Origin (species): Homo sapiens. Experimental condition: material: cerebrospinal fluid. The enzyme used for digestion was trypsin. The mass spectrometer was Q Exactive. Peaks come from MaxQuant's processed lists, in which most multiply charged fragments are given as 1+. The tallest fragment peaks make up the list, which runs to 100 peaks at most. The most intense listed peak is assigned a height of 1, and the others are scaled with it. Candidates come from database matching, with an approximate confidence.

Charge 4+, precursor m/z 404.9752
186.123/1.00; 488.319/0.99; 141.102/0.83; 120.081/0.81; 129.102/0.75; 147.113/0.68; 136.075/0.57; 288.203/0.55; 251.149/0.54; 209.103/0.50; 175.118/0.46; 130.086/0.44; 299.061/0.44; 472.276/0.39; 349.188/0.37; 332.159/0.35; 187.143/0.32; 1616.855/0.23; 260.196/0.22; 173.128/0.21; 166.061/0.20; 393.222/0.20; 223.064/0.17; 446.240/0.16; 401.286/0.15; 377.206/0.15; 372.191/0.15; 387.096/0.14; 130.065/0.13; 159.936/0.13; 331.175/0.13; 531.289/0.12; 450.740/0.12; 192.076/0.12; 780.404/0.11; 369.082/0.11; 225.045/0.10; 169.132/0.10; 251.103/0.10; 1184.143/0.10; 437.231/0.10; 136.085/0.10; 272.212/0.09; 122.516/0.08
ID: (cam)-KYPVAHFIDQTLK - 70%; or K(cam)YPVAHFIDQTLK - 20%
Protein: Plasma protease C1 inhibitor (SERPING1, P05155) | Protein's organism: Homo sapiens | Precursor neutral mass: 1615.872 Da
Matched peaks (first sequence): {"120.081": "imm F", "129.102": "y1-H2O", "130.086": "y1-NH3", "136.075": "imm Y", "147.113": "y1", "186.123": "b1", "260.196": "y2", "331.175": "b2-H2O", "332.159": "b2-NH3", "349.188": "b2", "377.206": "b6(2+)", "446.240": "b3", "450.740": "b7(2+)", "472.276": "y4-NH3"}